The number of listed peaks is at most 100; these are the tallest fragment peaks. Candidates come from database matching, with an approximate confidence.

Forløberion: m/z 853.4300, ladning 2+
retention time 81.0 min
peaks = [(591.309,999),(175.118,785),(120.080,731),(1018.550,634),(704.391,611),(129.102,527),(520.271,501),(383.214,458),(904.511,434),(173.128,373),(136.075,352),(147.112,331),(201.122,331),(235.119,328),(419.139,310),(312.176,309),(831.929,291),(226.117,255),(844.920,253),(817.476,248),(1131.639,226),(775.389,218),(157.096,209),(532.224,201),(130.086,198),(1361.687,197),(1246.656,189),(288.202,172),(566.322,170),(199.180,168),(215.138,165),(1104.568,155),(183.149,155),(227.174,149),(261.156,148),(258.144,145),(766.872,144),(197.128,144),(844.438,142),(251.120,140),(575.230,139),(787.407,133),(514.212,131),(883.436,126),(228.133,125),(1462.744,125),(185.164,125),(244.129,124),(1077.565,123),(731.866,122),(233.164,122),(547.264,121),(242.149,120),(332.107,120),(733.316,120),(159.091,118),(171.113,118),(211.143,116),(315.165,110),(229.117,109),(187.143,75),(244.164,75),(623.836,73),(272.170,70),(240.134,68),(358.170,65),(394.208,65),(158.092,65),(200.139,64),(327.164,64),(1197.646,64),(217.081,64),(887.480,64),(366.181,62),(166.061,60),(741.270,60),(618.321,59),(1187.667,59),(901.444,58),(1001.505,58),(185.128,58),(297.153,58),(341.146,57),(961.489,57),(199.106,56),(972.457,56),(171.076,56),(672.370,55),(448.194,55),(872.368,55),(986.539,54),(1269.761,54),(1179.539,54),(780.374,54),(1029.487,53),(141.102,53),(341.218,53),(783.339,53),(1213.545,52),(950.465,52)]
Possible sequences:
1. [Carbamyl]-LSTDDLNSLIAHAHR (almost certain, 99%)
PTMs: carbamylation on the N-terminus
Molecular formula: C71H116N24O25
Calculated mass: 1704.8543 Da
Protein match: MICOS complex subunit MIC60 (IMMT, Q16891)
Species: Homo sapiens
Peak assignments: {"175.12": "y1", "312.18": "y2", "383.21": "y3", "520.27": "y4", "591.31": "y5", "704.39": "y6", "817.48": "y7", "904.51": "y8", "1018.55": "y9", "1131.64": "y10", "566.32": "y10^2+", "1246.66": "y11", "623.84": "y11^2+", "1361.69": "y12", "1462.74": "y13", "731.87": "y13^2+", "775.39": "y14^2+", "157.10": "b1", "244.13": "b2", "575.23": "b5", "158.09": "y1-NH3", "887.48": "y8-NH3", "766.87": "y14-NH3^2+", "226.12": "b2-H2O", "327.16": "b3-H2O", "872.37": "b8-NH3", "129.10": "a1", "844.92": "precursor-NH3^2+", "173.13": "internal-SL-CO", "185.13": "internal-IA", "199.18": "internal-LI-CO", "200.14": "internal-LN-CO", "201.12": "internal-SL", "217.08": "internal-TD", "227.17": "internal-LI", "228.13": "internal-LN", "229.12": "internal-DL", "297.15": "internal-LNS-H2O", "315.17": "internal-LNS", "332.11": "internal-TDD", "419.14": "internal-STDD"}

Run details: Species: Homo sapiens. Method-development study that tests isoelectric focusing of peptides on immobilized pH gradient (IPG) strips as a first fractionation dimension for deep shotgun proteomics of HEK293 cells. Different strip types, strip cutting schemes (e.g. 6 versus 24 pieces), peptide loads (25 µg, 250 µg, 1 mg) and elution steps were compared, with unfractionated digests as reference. Experimental condition: run type: fraction series; strain: HEK293; material: cells; dose: 1 mg peptide; fraction: 03. Digestion was done with trypsin. Dissociation method: HCD.